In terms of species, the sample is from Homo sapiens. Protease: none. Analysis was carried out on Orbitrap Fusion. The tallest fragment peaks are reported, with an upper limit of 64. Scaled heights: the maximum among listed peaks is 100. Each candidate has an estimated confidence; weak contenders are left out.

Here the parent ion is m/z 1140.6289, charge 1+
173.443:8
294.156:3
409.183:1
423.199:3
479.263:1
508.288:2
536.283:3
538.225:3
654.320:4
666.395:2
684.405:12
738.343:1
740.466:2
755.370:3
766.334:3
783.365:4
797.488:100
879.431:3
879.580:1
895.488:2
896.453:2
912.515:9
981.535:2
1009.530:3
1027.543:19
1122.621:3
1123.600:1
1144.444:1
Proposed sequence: VEDGPREILI (99%)
Modified residues: none; Formula: C50H85N13O17; Error: +2.6 ppm; Matched intensity: 69%; Bonds covered: 7 of 9; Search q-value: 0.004; Protein match: Neurochondrin (NCDN, Q9UBB6); Protein positions: 473-482; Taxon: Homo sapiens; Measured neutral mass: 1139.622 Da
Fragment ions:
654.320  b_6
740.466  y_6
755.370  a_7
766.334  b_7-NH3
783.365  b_7
797.488  y_7
895.488  y_8-NH3
896.453  b_8
912.515  y_8
981.535  a_9
1009.530  b_9
1122.621  prec-H2O
1123.600  prec-NH3